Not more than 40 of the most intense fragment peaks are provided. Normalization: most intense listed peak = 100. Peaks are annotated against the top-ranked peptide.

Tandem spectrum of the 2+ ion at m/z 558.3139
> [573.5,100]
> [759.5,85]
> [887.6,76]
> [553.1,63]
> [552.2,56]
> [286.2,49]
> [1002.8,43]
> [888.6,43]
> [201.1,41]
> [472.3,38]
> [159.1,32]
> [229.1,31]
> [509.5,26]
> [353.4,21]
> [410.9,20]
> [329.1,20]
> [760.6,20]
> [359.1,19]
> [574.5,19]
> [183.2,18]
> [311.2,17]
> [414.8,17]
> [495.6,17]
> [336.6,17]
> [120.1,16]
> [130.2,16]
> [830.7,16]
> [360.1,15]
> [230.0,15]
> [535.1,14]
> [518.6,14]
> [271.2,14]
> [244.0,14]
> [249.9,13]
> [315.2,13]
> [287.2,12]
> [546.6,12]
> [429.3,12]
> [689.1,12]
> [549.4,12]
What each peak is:
y3	359.1
y4	472.3
y5	573.5
y6	759.5
y8	887.6
y9	1002.8
b2	229.1
b3	286.2
y2-NH3	271.2
a2	201.1
prec-H2O^2	549.4
imm. W	159.1
y5 13C	574.5
y6 13C	760.6
y8 13C	888.6
Candidates, best first:
- IDGAWTLAIR - secure, 99%
Chemical formula: C51H82N14O14
Monoisotopic mass: 1114.6135 Da
Error: -0.2 ppm
Explained intensity: 56%
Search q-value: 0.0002
Measured neutral mass: 1114.613 Da
Residues the ladder does not order: A8-R10

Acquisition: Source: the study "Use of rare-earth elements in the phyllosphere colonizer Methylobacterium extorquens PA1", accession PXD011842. The analysed material came from Methylorubrum extorquens PA1. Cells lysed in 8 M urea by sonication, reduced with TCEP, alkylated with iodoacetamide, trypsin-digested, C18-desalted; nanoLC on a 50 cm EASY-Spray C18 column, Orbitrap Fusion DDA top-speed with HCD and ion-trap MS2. Proteolysis: trypsin. The fragmentation method was HCD, and the measurements were made on Orbitrap Fusion. Fragment m/z values are accurate only to about 0.5.